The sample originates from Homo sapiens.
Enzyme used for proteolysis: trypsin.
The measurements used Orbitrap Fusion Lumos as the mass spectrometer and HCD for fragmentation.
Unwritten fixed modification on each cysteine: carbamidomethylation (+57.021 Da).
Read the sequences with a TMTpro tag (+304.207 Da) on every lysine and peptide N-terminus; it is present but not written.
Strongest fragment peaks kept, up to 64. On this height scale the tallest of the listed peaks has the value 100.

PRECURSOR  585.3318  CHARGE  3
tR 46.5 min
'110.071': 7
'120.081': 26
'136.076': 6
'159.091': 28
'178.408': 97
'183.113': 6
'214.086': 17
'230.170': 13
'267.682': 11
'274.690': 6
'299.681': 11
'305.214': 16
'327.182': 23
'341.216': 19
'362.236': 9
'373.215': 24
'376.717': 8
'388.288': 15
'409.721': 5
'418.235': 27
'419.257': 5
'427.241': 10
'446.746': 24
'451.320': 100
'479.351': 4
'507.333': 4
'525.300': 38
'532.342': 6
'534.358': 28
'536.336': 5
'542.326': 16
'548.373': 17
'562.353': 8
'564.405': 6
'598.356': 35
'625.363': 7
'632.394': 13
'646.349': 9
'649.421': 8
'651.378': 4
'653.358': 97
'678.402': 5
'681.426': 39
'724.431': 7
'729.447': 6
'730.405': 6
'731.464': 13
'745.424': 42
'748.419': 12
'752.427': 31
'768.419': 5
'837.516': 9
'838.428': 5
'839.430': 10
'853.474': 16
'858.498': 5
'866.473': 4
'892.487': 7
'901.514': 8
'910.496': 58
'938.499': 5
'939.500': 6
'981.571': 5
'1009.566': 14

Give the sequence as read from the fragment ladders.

Precursor m/z = 585.3318, charge = 3+, neutral mass = 1752.974 Da.

y fragments, read from the C-terminus, starting with one water and one proton (19.018):
y1 451.320: +432.302 = K(+304.21)
y2 598.356: +147.036 = M(+15.99)
y3 745.424: +147.068 = F
y? 901.514: +156.090 = a gap that fits R, or G + V (order open)
Remaining mass between the last y ion and MH+: 852.47 = residues left unassigned

From a start of one proton (1.007), the b ions read from the N-terminal end:
b1 362.236: +361.229 = G with the terminal +304.21
b2 525.300: +163.064 = Y
b3 653.358: +128.058 = Q
b4 752.427: +99.069 = V
b5 853.474: +101.047 = T
b6 910.496: +57.022 = G
b7 1009.566: +99.070 = V
What is left from the last b ion to MH+ less water: 726.40 = residues left unassigned

The peptide in the match is GYQVTGVFM[Oxidation]K, at 1752.973 Da by calculation.

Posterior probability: 99%
Peak identities: 120.08 [imm(F)], 136.08 [imm(Y)], 267.68 [y2-CH4SO++], 299.68 [y2++], 305.21 [intact tag], 341.22 [y3-CH4SO++], 362.24 [b1], 373.22 [y3++], 451.32 [y1], 525.30 [b2], 534.36 [y2-CH4SO], 598.36 [y2], 625.36 [a3], 653.36 [b3], 681.43 [y3-CH4SO], 724.43 [a4], 745.42 [y3], 752.43 [b4], 837.52 [y5-CH4SO], 853.47 [b5], 892.49 [b6-H2O], 901.51 [y5], 910.50 [b6], 981.57 [a7], 1009.57 [b7]